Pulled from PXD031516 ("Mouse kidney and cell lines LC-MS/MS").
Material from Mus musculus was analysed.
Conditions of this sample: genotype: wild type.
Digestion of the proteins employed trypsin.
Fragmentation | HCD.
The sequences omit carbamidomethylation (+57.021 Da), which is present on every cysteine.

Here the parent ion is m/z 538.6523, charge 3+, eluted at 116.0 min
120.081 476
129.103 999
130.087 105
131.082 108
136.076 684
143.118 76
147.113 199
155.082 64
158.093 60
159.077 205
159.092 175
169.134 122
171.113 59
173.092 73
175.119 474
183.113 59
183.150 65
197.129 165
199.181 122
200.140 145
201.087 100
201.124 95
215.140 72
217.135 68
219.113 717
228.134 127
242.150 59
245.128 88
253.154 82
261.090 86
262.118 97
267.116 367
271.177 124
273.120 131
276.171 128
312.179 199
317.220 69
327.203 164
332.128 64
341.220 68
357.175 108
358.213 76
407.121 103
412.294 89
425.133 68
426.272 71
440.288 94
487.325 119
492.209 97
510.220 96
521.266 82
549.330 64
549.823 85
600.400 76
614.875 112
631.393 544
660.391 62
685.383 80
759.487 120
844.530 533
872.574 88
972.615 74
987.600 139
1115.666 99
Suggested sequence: TGNILQDLKPFLVR
Posterior probability: 99%
Elemental formula: C74H124N20O20 | Monoisotopic mass: 1612.9301 Da | Share of listed intensity explained: 29% | Bond coverage: 9 of 13 | Measured neutral mass: 1612.935 Da | Residues the ladder does not order: T1-G2, P10-V13
Labelled peaks:
175.119 y1
631.393 y5
759.487 y6
872.574 y7
987.600 y8
1115.666 y9
614.875 y10++
159.077 b2
273.120 b3
158.093 y1-NH3
549.330 y9-H2O++
549.823 y9-NH3++
131.082 a2
245.128 a3
341.220 int NIL
357.175 int LQD
358.213 int PFL
120.081 Imm-F